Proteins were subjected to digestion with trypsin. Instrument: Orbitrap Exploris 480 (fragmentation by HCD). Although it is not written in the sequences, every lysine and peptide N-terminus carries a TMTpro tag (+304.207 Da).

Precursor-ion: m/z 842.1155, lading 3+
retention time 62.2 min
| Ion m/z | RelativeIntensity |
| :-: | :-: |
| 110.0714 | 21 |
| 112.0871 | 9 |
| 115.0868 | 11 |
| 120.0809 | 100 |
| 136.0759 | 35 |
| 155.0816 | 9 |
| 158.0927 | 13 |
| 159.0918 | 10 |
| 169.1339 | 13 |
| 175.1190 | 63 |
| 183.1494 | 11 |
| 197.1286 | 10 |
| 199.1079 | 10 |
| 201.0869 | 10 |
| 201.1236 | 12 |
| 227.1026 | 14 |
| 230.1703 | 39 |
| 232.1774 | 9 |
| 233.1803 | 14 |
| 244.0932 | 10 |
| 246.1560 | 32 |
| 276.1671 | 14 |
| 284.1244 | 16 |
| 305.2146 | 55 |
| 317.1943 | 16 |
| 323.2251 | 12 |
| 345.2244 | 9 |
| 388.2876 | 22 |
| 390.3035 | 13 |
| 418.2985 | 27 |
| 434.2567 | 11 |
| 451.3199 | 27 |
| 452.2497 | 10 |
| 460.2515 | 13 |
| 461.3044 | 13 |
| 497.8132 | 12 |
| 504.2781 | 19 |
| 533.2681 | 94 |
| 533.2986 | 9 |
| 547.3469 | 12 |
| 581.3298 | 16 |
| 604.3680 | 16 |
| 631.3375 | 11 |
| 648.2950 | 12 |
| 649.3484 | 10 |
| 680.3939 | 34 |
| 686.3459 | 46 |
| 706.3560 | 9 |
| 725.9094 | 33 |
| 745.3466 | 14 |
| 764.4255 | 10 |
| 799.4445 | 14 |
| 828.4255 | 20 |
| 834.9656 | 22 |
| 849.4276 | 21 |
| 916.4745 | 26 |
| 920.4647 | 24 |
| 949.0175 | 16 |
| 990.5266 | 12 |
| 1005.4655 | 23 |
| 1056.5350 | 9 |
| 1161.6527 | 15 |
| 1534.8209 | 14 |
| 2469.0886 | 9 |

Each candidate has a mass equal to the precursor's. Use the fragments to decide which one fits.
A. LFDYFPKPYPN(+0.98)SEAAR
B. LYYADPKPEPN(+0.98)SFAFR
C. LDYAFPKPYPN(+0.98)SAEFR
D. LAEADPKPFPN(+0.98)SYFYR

The answer is A. Matched b and y ions stand at 11 for A, 2 for B, 2 for C and 2 for D.

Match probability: 99%
Peaks accounted for: 120.0809 -> immonium F, 533.2681 -> y5, 175.1190 -> y1, 305.2146 -> tag ion, 136.0759 -> immonium Y, 680.3939 -> b3, 246.1560 -> y2, 418.2985 -> b1, 1005.4655 -> y9, 317.1943 -> y3, 745.3466 -> y7, 1534.8209 -> y11, 158.0927 -> y1-17, 390.3035 -> a1, 648.2950 -> y6, 990.5266 -> b5, 112.0871 -> immonium R-17